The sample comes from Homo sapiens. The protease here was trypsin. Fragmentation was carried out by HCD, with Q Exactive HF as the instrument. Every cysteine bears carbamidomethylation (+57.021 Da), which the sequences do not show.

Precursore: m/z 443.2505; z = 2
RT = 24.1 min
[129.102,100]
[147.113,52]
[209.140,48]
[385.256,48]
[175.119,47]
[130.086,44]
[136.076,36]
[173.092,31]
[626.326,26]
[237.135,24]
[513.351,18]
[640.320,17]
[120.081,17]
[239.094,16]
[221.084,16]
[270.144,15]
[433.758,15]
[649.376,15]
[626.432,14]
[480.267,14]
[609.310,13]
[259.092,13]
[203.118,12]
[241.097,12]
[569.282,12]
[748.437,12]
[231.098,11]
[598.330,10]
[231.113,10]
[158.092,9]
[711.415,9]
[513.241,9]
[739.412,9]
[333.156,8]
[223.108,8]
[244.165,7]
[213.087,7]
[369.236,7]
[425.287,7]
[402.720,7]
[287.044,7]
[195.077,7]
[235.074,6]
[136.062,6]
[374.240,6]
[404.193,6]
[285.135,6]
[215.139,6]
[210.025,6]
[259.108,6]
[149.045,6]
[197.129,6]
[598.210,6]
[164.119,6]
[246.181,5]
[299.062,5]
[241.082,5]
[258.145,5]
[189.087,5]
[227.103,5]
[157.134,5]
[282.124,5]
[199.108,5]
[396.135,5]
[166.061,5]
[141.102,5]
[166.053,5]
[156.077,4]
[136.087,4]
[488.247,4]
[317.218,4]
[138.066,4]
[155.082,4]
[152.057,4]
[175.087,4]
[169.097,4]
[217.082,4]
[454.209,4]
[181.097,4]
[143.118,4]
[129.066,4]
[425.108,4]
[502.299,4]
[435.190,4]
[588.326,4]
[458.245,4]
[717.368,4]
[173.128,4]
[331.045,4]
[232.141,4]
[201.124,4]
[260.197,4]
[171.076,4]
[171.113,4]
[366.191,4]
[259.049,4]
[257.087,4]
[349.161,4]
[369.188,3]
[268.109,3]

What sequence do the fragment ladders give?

With a charge of 2+, the precursor at m/z 443.2505 amounts to 884.486 Da as a neutral molecule.

y ions read from the C-terminal end; the starting point is water plus a proton (19.018):
y1 147.113: +128.095 = K
y2 246.181: +99.068 = V
y3 317.218: +71.037 = A
y5 502.299: +185.081 = a mass that would fit A + N, or G + Q
y7 748.437: +246.138 = a mass that would fit F + V
Final y -> MH+: 137.06 = H

b series from the N-terminal end, starting value H+ (1.007):
b2 237.135: +236.128 = a mass that would fit H + V
b? 569.282: +332.147 = a stretch of undetermined residues
b? 640.320: +71.038 = A
From the last b ion to the whole peptide (MH+ - H2O): 227.16 = a mass that would fit K + V

Across the two ladders, b 237.135 to the complement of y 748.437: 99.07 = V
Across the two ladders, b 237.135 to the complement of y 502.299: 147.07 = F

Reading, N- to C-terminus: HVF[gap 185.081]AVK (unresolved stretches are given as masses).

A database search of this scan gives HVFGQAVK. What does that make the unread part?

185.081 = GQ (calculated 185.080)
The whole peptide comes to 884.487 Da, against 884.486 measured.

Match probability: 0.99
Interpreted peaks:
- 120.081: Imm-F
- 129.102: y1-H2O
- 130.086: y1-NH3
- 147.113: y1
- 209.140: a2
- 237.135: b2
- 246.181: y2
- 317.218: y3
- 333.156: internal-FGQ
- 366.191: b3-H2O
- 404.193: internal-FGQA
- 502.299: y5
- 569.282: b5
- 640.320: b6
- 748.437: y7